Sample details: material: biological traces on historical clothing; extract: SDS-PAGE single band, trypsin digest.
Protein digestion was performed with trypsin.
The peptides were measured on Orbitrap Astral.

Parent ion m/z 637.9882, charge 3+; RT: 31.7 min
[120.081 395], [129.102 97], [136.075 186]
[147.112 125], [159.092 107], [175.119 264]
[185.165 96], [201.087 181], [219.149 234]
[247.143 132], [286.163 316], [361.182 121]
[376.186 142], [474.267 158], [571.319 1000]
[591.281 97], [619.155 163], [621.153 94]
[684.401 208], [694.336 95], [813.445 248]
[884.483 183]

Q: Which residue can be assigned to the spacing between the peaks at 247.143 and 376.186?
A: They sit 129.043 apart, and that matches glutamate (E) (residue mass 129.043).

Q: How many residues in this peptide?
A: A total of 17 residues.

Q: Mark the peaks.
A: 120.08 = imm(F) | 136.08 = imm(Y) | 175.12 = y1 | 201.09 = int. AE | 219.15 = a2 | 247.14 = b2 | 286.16 = y5(2+) | 361.18 = y3 | 376.19 = b3 | 474.27 = y4 | 571.32 = y5 | 684.40 = y6 | 813.45 = y7 | 884.48 = y8

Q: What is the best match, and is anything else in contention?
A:
- FVEFYGDGLAELPLADR | almost certain

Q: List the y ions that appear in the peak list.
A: y1, y3, y4, y5, y6, y7 and y8.